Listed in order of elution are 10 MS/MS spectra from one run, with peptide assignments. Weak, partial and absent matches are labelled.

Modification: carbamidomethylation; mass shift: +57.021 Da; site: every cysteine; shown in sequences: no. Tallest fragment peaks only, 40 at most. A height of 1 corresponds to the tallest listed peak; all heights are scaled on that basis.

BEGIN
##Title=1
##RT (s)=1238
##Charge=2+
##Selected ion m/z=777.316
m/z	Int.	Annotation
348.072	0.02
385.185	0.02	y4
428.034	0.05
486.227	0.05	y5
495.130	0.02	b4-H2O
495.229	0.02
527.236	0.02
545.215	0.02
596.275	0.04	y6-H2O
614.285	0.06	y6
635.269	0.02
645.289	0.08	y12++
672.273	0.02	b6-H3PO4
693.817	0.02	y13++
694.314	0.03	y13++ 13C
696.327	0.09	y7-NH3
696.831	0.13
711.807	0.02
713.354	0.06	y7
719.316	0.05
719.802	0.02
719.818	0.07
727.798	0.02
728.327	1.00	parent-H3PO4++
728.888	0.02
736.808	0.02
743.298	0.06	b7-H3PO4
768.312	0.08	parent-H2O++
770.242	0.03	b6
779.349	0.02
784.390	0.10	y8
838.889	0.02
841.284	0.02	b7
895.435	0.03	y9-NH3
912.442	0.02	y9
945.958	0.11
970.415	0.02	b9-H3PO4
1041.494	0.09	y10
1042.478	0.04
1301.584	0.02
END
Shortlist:
#1 S[+79.9663]PTM[+15.9949]EQAVQTASAH, 99%
Explained intensity: 74% | Backbone bonds with an ion: 9 of 13 | Protein: Protein LSM14 homolog A (LSM14A, Q8ND56)

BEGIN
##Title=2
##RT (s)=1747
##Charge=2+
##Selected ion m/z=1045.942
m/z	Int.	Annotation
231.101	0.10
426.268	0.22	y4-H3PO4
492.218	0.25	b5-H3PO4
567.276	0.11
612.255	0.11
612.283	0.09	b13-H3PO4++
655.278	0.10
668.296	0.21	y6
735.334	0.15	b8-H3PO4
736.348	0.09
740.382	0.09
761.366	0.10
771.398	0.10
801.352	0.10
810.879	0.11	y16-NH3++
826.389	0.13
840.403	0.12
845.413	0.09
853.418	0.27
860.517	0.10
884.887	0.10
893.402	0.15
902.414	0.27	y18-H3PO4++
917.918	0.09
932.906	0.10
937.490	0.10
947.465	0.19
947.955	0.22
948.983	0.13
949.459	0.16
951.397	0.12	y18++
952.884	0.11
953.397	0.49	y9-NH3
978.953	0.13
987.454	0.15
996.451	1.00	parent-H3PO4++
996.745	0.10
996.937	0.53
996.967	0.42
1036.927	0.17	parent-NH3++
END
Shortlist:
#1 STPS[+79.9663]HGSVSSLNSTGSLS[+79.9663]PK isolated at M+1, 15%
#2 STPSHGS[+79.9663]VSSLNSTGSLS[+79.9663]PK isolated at M+1, 15%
#3 STPSHGSVS[+79.9663]SLNSTGSLS[+79.9663]PK isolated at M+1, 10%
#4 STPSHGSVSS[+79.9663]LNSTGSLS[+79.9663]PK isolated at M+1, 5%
Too few site-determining ions to place the modification firmly.

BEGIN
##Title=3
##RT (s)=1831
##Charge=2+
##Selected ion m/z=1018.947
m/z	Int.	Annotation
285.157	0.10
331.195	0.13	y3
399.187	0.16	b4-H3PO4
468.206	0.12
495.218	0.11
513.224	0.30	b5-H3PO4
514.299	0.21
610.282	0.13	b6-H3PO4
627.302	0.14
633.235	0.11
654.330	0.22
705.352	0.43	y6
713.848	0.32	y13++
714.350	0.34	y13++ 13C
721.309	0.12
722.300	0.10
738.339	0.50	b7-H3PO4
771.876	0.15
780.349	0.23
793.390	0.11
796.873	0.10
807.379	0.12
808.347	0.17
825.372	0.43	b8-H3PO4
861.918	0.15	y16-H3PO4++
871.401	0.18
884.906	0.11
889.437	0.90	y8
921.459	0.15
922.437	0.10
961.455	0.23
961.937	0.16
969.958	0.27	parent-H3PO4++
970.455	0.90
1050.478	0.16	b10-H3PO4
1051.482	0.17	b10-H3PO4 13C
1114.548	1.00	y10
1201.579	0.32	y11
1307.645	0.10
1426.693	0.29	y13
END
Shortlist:
#1 DTLS[+79.9663]NPQSPQPSPYNSPK, 90%
#2 DT[+79.9663]LSNPQSPQPSPYNSPK, 10%
Too few site-determining ions to place the modification firmly.
Explained intensity: 60% | Backbone bonds with an ion: 6 of 17 | Protein: E3 ubiquitin-protein ligase NEDD4-like (NEDD4L, Q96PU5)

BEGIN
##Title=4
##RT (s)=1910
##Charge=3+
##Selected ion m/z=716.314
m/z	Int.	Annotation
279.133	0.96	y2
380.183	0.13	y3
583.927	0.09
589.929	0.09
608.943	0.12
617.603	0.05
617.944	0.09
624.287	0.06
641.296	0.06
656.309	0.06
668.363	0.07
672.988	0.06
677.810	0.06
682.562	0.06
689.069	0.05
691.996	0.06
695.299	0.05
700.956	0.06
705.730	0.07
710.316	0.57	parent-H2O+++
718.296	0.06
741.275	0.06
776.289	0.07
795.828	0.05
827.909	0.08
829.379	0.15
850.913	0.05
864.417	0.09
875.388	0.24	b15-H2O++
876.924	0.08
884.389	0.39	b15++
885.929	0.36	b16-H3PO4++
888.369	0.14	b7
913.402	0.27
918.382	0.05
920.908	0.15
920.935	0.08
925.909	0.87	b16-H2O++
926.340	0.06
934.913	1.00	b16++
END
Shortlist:
#1 RAS[+79.9663]HNELPHTELSSQTPY, 30%
#2 RASHNELPHTELS[+79.9663]SQTPY, 5%
Too few site-determining ions to place the modification firmly.

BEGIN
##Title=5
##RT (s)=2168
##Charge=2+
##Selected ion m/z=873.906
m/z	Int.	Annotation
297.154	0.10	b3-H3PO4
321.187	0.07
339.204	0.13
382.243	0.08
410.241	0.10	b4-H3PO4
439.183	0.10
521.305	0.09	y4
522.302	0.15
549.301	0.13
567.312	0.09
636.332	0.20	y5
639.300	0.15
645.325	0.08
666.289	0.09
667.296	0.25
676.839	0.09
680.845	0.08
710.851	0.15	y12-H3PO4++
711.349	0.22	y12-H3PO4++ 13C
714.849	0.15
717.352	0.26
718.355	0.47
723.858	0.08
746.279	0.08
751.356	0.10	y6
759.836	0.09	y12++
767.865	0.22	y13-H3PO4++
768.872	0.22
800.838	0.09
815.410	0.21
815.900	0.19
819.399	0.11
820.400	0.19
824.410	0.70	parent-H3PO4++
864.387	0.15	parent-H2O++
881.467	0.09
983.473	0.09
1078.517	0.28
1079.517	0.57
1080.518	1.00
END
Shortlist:
#1 INS[+79.9663]LTEEKDDFINK isolated at M+1, 80%
#2 INSLT[+79.9663]EEKDDFINK isolated at M+1, 20%
Too few site-determining ions to place the modification firmly.
Protein: GRIP and coiled-coil domain-containing protein 2 (GCC2, Q8IWJ2)

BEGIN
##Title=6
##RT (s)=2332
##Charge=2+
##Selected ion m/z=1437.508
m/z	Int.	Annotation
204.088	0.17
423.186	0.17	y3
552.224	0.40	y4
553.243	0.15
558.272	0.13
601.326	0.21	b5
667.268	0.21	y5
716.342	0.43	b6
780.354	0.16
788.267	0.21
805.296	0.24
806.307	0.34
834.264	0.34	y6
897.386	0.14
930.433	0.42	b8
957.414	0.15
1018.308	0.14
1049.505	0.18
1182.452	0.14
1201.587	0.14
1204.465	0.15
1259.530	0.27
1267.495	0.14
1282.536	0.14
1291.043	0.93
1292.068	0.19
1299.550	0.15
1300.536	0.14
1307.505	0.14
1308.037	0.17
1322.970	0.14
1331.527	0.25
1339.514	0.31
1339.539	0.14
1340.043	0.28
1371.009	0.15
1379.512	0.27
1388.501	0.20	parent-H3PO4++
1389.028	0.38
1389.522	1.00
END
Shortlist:
#1 HIVNHDDVFEES[+79.9663]EELS[+79.9663]S[+79.9663]DEEM[+15.9949]K, 70%

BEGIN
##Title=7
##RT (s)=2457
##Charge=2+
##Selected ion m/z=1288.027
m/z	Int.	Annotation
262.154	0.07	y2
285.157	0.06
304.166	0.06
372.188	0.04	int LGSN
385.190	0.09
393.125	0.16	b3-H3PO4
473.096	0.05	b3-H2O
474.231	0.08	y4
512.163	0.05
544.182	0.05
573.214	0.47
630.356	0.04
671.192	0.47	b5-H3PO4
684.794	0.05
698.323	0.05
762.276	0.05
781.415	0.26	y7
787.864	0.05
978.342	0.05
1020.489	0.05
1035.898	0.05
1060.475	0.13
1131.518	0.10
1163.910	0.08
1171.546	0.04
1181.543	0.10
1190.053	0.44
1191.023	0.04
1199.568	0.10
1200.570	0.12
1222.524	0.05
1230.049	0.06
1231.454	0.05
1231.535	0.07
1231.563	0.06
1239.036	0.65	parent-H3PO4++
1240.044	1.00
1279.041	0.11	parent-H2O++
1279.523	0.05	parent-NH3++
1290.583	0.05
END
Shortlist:
#1 S[+79.9663]RS[+79.9663]PT[+79.9663]PPSSAGLGSNSAPPIPDSR, 35%
#2 S[+79.9663]RS[+79.9663]PTPPSSAGLGSNS[+79.9663]APPIPDSR, 10%
#3 S[+79.9663]RS[+79.9663]PTPPSSAGLGS[+79.9663]NSAPPIPDSR, 5%
Too few site-determining ions to place the modification firmly.

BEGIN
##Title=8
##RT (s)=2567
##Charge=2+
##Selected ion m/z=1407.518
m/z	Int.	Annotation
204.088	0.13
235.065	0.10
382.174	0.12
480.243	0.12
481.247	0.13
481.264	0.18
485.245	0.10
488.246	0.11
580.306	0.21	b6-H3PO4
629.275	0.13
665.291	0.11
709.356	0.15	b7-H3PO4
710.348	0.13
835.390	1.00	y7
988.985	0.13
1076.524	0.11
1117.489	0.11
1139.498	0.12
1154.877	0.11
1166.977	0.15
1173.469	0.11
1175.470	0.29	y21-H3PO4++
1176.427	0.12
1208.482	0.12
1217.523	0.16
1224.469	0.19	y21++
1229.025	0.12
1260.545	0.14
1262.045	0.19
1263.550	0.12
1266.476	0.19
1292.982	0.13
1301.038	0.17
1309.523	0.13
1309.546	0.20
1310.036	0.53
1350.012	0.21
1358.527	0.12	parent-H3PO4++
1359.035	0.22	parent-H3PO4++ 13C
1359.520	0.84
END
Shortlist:
#1 GQT[+79.9663]PLTEGS[+79.9663]EDLDGHS[+79.9663]DPEESFAR, 45%

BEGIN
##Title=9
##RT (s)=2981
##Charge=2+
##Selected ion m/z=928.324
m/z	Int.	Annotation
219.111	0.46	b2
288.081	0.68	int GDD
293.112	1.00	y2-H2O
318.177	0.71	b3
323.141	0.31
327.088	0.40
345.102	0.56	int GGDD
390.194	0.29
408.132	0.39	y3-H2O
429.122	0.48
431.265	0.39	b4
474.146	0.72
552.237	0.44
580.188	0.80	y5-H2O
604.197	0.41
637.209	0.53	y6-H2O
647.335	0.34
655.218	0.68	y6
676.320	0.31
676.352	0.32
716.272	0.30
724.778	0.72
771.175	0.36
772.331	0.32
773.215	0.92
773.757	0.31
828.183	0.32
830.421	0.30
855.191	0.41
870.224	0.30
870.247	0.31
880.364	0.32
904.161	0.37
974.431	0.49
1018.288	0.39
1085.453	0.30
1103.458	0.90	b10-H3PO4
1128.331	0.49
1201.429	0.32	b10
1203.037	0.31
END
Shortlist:
#1 FAVIEDDS[+79.9663]DEGGDDEY, 75%

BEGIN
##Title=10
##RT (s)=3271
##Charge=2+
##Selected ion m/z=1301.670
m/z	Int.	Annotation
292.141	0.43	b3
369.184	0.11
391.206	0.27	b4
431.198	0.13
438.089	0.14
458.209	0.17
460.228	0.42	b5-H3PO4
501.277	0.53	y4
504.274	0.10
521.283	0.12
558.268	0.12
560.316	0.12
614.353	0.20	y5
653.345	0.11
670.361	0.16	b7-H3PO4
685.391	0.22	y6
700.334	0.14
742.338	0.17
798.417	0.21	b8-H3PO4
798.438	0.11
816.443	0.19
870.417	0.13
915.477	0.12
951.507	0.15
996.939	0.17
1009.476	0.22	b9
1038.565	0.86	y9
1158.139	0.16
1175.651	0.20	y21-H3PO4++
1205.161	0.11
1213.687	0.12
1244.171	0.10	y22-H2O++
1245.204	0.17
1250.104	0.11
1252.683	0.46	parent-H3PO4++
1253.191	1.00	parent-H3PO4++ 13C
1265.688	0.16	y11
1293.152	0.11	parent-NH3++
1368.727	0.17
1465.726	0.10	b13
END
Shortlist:
#1 PGHVS[+79.9663]PLQLTNIQVPQQALPTQR, 98%
Explained intensity: 64% | Backbone bonds with an ion: 9 of 22 | Protein: MHC class II regulatory factor RFX1 (RFX1, P22670)

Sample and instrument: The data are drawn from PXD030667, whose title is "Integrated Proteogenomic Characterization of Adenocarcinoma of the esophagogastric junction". Sample species: Homo sapiens. Proteins were digested with trypsin. Note that the instrument was autoflex.